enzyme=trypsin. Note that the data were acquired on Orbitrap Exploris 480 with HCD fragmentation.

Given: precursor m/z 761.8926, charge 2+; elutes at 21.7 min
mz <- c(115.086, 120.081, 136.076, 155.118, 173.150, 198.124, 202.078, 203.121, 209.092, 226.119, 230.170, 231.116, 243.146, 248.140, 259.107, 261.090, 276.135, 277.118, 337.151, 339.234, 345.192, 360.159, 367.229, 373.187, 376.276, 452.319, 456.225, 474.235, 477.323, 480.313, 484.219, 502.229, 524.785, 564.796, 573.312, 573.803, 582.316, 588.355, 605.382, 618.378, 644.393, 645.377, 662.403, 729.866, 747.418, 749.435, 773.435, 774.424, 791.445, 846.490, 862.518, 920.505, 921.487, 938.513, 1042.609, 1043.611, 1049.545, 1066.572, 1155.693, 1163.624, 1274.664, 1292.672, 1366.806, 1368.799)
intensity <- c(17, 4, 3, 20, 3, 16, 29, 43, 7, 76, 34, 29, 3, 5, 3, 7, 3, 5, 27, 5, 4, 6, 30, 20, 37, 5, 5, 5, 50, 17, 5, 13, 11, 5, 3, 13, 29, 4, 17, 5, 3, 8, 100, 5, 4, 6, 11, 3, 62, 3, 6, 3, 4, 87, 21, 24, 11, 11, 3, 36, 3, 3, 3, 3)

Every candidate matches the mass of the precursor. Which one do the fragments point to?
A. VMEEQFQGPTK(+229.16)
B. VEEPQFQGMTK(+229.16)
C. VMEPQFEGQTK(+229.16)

Selected: C, VMEPQFEGQTK(+229.16). Matched b and y ions stand at 7 for A, 2 for B and 12 for C.

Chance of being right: 99%
Identified fragments: 662.40 = y4, 938.51 = y6, 226.12 = PQ internal, 791.45 = y5, 477.32 = y2, 203.12 = a2, 376.28 = y1, 1163.62 = y8, 230.17 = tag ion, 231.12 = b2, 582.32 = y8^2, 373.19 = PQF internal, 605.38 = y3, 198.12 = PQ-CO internal, 573.80 = y8-NH3^2, 502.23 = EPQF internal, 1066.57 = y7, 1049.55 = y7-NH3, 773.44 = y5-H2O, 524.79 = y7-H2O^2, 645.38 = y4-NH3, 261.09 = ME internal, 360.16 = b3, 248.14 = QF-CO internal, 277.12 = FE internal, 588.36 = y3-NH3, 921.49 = y6-NH3, 120.08 = F immonium, 259.11 = FE-H2O internal, 644.39 = y4-H2O, 774.42 = y5-NH3, 573.31 = y8-H2O^2, 920.51 = y6-H2O, 1292.67 = y9, 1274.66 = y9-H2O, 276.14 = QF internal